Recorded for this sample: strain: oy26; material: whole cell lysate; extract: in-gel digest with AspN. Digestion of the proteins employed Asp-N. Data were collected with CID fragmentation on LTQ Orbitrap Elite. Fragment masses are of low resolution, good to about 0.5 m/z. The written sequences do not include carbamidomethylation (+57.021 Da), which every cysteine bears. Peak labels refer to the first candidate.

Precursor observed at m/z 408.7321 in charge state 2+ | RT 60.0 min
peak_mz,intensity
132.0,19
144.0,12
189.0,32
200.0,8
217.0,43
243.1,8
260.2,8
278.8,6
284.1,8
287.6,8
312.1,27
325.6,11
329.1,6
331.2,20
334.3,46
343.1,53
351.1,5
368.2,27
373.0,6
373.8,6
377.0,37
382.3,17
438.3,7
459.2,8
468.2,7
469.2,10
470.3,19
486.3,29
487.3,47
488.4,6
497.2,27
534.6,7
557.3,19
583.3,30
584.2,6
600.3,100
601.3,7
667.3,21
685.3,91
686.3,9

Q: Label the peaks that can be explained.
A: y1 (132.0), y2 (260.2), y3 (331.2), y4 (487.3), y5 (600.3), y6++ (351.1), b2 (217.0), b4 (486.3), b5 (557.3), b6 (685.3), b6++ (343.1), y2-NH3 (243.1), y5-NH3 (583.3), b3-H2O (312.1), b4-H2O (468.2), b4-NH3 (469.2), b6-H2O (667.3), a2 (189.0), y4 isotope (488.4), y5-NH3 isotope (584.2), y5 isotope (601.3), b6 isotope (686.3)

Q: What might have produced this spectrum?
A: DTLRAQL
How sure: high

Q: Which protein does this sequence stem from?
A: Fatty acid synthase subunit alpha (fas2, Q10289), residues 365 to 371.